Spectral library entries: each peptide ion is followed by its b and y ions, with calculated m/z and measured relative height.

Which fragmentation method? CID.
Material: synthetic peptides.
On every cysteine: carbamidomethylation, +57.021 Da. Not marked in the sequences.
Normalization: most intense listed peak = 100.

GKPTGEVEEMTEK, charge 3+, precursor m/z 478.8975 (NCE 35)
> [927.4418,2] [b9]
> [865.3972,9] [y7]
> [798.3992,11] [b8]
> [766.3287,100] [y6]
> [669.3566,42] [b7]
> [644.7899,17] [b12^2+]
> [637.2861,93] [y5]
> [625.2845,73] [y11^2+]
> [580.2686,8] [b11^2+]
> [576.7581,2] [y10^2+]
> [570.2882,69] [b6]
> [529.7448,21] [b10^2+]
> [526.2343,8] [y9^2+]
> [508.2436,47] [y4]
> [497.7235,2] [y8^2+]
> [464.2245,28] [b9^2+]
> [441.2456,7] [b5]
> [433.2022,79] [y7^2+]
> [399.7032,70] [b8^2+]
> [384.2242,41] [b4]
> [377.2031,39] [y3]
> [335.1819,57] [b7^2+]
> [319.1467,8] [y5^2+]
> [285.6477,12] [b6^2+]
> [283.1765,1] [b3]
> [276.1554,12] [y2]
> [254.6254,4] [y4^2+]
> [186.1237,36] [b2]
> [147.1128,4] [y1]

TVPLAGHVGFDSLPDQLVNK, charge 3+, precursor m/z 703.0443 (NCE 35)
> [1294.6790,4] [b13]
> [1094.5629,2] [b11]
> [954.0047,100] [y18^2+]
> [923.9885,20] [b18^2+]
> [874.4543,2] [b17^2+]
> [813.4465,55] [y7]
> [676.3777,4] [b7]
> [647.8431,27] [b13^2+]
> [638.3326,20] [y11^2+]
> [591.3011,4] [b12^2+]
> [547.7851,10] [b11^2+]
> [407.2269,16] [y7^2+]
> [261.1557,2] [y2]

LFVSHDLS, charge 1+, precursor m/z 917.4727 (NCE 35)
> [812.4301,100] [b7]
> [804.3887,2] [y7]
> [699.3461,41] [b6]
> [657.3203,9] [y6]
> [584.3191,8] [b5]
> [558.2518,13] [y5]
> [471.2198,8] [y4]

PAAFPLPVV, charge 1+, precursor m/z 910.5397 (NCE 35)
> [793.4607,75] [b8]
> [742.4498,6] [y7]
> [694.3923,6] [b7]
> [671.4127,26] [y6]
> [597.3395,100] [b6]
> [524.3442,76] [y5]
> [484.2554,10] [b5]
> [427.2915,4] [y4]
> [387.2027,15] [b4]
> [314.2074,33] [y3]

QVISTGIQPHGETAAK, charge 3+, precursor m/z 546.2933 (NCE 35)
> [938.4690,1] [y9]
> [810.4105,37] [y8]
> [745.8835,1] [b15^2+]
> [713.3577,3] [y7]
> [705.3728,100] [y14^2+]
> [648.8307,63] [y13^2+]
> [605.3148,24] [y12^2+]
> [576.2988,6] [y6]
> [554.7909,26] [y11^2+]
> [529.2980,65] [b5]
> [526.2802,6] [y10^2+]
> [469.7382,10] [y9^2+]
> [405.7089,25] [y8^2+]
> [390.2347,3] [y4]
> [357.1825,3] [y7^2+]
> [341.2183,6] [b3]
> [228.1343,4] [b2]

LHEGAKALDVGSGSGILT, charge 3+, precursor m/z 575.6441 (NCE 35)
> [803.4334,93] [b17^2+]
> [746.8914,100] [b16^2+]
> [737.8910,3] [y16^2+]
> [691.3621,2] [y8]
> [690.3493,7] [b15^2+]
> [673.3698,5] [y15^2+]
> [661.8386,1] [b14^2+]
> [589.8118,3] [b12^2+]
> [547.3086,1] [y6]
> [546.2958,4] [b11^2+]
> [517.7851,7] [b10^2+]
> [508.2514,1] [b5]
> [468.2509,4] [b9^2+]
> [410.7374,2] [b8^2+]
> [380.1928,2] [b3]
> [251.1503,5] [b2]
> [233.1496,6] [y2]

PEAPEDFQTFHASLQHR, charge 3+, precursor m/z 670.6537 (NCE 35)
> [1162.5051,1] [b10]
> [1096.5647,2] [y9]
> [1015.4367,2] [b9]
> [995.5170,1] [y8]
> [956.9504,15] [y16^2+]
> [918.4210,3] [b16^2+]
> [914.3890,1] [b8]
> [892.4291,81] [y15^2+]
> [856.9106,100] [y14^2+]
> [849.8915,3] [b15^2+]
> [848.4485,9] [y7]
> [808.3842,5] [y13^2+]
> [786.3304,1] [b7]
> [743.8629,7] [y12^2+]
> [729.3203,1] [b13^2+]
> [711.3896,7] [y6]
> [686.3495,14] [y11^2+]
> [685.8042,1] [b12^2+]
> [650.2856,3] [b11^2+]
> [640.3525,8] [y5]
> [639.2620,37] [b6]
> [612.8152,2] [y10^2+]
> [553.3205,2] [y4]
> [548.7859,11] [y9^2+]
> [524.2351,2] [b5]
> [498.2621,2] [y8^2+]
> [440.2365,2] [y3]
> [424.7279,2] [y7^2+]
> [312.1779,1] [y2]
> [298.1397,9] [b3]
> [227.1026,10] [b2]

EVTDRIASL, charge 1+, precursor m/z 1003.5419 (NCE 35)
> [874.4993,45] [y8]
> [872.4472,47] [b8]
> [785.4152,9] [b7]
> [775.4308,4] [y7]
> [714.3781,4] [b6]
> [674.3832,5] [y6]
> [601.2940,18] [b5]
> [559.3562,100] [y5]
> [445.1929,1] [b4]

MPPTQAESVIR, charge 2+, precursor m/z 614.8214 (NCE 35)
> [1097.5950,6] [y10]
> [1054.5238,4] [b10]
> [1000.5422,72] [y9]
> [941.4397,2] [b9]
> [903.4894,6] [y8]
> [802.4418,9] [y7]
> [755.3392,4] [b7]
> [674.3832,12] [y6]
> [626.2966,2] [b6]
> [603.3461,5] [y5]
> [555.2595,6] [b5]
> [549.3011,100] [y10^2+]
> [500.7747,50] [y9^2+]
> [474.3035,7] [y4]
> [427.2010,2] [b4]
> [401.7245,1] [y7^2+]
> [387.2714,2] [y3]
> [326.1533,3] [b3]
> [288.2030,3] [y2]
> [229.1005,7] [b2]

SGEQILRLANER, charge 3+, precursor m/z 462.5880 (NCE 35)
> [897.5153,1] [b8]
> [784.4312,4] [b7]
> [649.8624,40] [y11^2+]
> [628.3301,7] [b6]
> [621.3517,73] [y10^2+]
> [606.3226,7] [b11^2+]
> [602.3256,21] [y5]
> [556.8304,100] [y9^2+]
> [515.2460,8] [b5]
> [492.8011,54] [y8^2+]
> [489.2416,16] [y4]
> [484.7798,21] [b9^2+]
> [449.2613,13] [b8^2+]
> [436.2591,65] [y7^2+]
> [418.2045,28] [y3]
> [402.1619,8] [b4]
> [392.7192,32] [b7^2+]
> [379.7170,38] [y6^2+]
> [304.1616,2] [y2]
> [301.6665,1] [y5^2+]
> [274.1034,12] [b3]
> [175.1190,4] [y1]
> [145.0608,8] [b2]

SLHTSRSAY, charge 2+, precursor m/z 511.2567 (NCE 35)
> [840.4323,3] [b8]
> [821.3900,6] [y7]
> [769.3951,1] [b7]
> [684.3311,27] [y6]
> [682.3631,2] [b6]
> [583.2834,11] [y5]
> [496.2514,4] [y4]
> [467.7407,3] [y8^2+]
> [439.2299,6] [b4]
> [420.7198,27] [b8^2+]
> [411.1987,100] [y7^2+]
> [385.2012,4] [b7^2+]
> [338.1823,13] [b3]
> [253.1183,1] [y2]
> [182.0812,5] [y1]

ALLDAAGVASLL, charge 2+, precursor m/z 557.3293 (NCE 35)
> [982.5568,23] [b11]
> [929.5302,2] [y10]
> [869.4727,16] [b10]
> [816.4462,11] [y9]
> [782.4407,27] [b9]
> [711.4036,100] [b8]
> [701.4192,10] [y8]
> [630.3821,35] [y7]
> [612.3351,5] [b7]
> [502.3235,7] [y5]
> [484.2766,33] [b5]
> [413.2395,15] [b4]
> [403.2551,82] [y4]
> [332.2180,13] [y3]
> [298.2125,6] [b3]
> [245.1860,14] [y2]
> [185.1284,2] [b2]

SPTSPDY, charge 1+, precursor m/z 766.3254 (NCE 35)
> [679.2933,6] [y6]
> [585.2515,26] [b6]
> [582.2406,4] [y5]
> [481.1929,31] [y4]
> [470.2245,3] [b5]
> [394.1609,100] [y3]
> [373.1718,34] [b4]
> [297.1081,6] [y2]
> [286.1397,1] [b3]